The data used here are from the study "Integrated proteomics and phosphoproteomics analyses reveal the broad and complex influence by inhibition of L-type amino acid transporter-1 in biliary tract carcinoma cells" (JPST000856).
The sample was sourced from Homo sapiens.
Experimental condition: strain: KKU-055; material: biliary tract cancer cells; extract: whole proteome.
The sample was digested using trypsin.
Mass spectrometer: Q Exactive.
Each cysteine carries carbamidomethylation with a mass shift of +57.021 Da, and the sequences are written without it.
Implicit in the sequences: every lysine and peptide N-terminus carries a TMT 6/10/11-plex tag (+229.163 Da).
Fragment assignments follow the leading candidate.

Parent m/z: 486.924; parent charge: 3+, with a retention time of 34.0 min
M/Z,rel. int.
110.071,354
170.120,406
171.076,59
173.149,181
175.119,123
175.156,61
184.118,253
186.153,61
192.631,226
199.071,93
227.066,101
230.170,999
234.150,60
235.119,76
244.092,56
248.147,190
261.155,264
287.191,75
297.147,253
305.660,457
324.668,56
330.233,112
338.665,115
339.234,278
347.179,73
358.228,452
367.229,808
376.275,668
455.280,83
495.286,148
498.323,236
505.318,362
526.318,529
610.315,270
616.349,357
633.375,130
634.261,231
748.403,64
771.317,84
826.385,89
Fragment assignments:
376.275 → y1 +K
505.318 → y2 +E
633.375 → y3 +Q
748.403 → y4 +D
367.229 → b1 +H
184.118 → b1^2
495.286 → b2 +Q
248.147 → b2^2
610.315 → b3 +D
305.660 → b3^2
826.385 → b5 +TD
616.349 → y3-NH3
297.147 → b3-NH3^2
347.179 → b4-H2O^2
339.234 → a1
244.092 → int QD
110.071 → imm(H)
230.170 → tag ion
Candidates: {"HQDTDQEK": 0.99}
Molecular formula: C55[13C]8H101N15[15N]2O22
Calculated monoisotopic mass: 1457.7516 Da
Precursor neutral mass: 1457.750 Da